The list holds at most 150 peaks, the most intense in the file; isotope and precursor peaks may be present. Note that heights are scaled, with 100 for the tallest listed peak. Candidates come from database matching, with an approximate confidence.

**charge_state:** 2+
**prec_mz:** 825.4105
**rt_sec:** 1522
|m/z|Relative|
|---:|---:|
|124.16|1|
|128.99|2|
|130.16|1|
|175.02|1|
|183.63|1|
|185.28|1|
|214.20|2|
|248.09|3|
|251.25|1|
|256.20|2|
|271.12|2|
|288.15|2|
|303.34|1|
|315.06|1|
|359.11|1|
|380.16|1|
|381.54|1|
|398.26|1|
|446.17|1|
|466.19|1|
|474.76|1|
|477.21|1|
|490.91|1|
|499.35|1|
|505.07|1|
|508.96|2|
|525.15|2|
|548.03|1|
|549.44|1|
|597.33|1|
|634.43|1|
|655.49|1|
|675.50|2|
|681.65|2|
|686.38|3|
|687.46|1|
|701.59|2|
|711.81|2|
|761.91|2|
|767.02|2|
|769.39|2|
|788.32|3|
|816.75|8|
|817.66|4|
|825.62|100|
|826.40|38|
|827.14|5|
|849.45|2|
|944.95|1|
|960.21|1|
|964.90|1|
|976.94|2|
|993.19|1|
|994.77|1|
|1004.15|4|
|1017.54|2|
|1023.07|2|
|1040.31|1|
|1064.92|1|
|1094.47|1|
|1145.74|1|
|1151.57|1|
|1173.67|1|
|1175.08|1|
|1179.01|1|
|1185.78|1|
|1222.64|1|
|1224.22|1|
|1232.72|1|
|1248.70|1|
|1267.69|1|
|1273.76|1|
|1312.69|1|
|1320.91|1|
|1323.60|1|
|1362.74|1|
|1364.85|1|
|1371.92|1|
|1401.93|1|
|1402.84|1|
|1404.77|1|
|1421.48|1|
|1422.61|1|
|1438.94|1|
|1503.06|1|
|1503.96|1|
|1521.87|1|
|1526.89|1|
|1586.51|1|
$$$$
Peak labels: 248.09 = y2 +TK | 1362.74 = y11 | 288.15 = b2 +MR | 686.38 = b5 +PWD | 849.45 = b6 +Y | 1017.54 = b8 +PA | 1145.74 = b9 +K | 1273.76 = b10 +Q | 1402.84 = b11 +E | 1503.96 = b12 +T | 1248.70 = y10-NH3 | 271.12 = b2-NH3 | 816.75 = p-H2O++
Top hit: MRPWDYPAKQETK
Estimated probability: 99%
Elemental formula: C74H112N20O21S | Calculated mass: 1648.8032 Da | Precursor error: +2.0 ppm | Intensity explained: 10% | Cleavages seen: 8 of 12 | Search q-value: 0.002 | From protein: Small ribosomal subunit protein mS34 (Mrps34, Q9JIK9) | Protein positions: 198-210 | Precursor neutral mass: 1648.806 Da | Residues the ladder does not order: M1-R2, P3-D5, P7-A8

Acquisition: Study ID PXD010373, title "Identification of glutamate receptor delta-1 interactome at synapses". Sampled organism(s): Mus musculus. Experimental condition: strain: Swiss; material: brain synaptic membrane fraction; time: postnatal day 15; extract: immunoprecipitation, on-bead tryptic digest. The protein sample was treated with trypsin for digestion. Precursors were fragmented using HCD; instrument: Orbitrap Fusion Lumos. Fragments were measured at unit resolution, so match them within 0.5 m/z.